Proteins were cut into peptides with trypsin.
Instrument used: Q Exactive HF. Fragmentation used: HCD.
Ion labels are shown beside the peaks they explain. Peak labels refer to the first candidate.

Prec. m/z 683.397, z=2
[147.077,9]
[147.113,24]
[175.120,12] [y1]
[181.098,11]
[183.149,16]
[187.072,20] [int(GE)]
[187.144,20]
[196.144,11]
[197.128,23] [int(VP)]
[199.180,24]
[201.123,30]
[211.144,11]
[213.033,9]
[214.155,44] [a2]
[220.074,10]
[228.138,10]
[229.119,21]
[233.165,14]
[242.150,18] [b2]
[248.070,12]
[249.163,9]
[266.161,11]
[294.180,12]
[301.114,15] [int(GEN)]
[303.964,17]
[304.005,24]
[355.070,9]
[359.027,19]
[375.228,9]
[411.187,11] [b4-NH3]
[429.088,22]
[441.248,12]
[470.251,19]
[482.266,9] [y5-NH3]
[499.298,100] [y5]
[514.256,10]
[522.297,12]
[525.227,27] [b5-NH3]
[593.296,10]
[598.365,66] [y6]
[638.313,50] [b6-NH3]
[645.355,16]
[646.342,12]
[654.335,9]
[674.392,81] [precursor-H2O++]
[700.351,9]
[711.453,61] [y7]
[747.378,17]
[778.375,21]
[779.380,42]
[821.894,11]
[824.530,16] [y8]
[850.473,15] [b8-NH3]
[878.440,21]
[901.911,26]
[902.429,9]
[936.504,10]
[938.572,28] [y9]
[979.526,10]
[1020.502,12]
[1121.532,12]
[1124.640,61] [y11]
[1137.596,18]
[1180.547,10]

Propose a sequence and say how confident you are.
QIGENLIVPGGIR, probability 0.99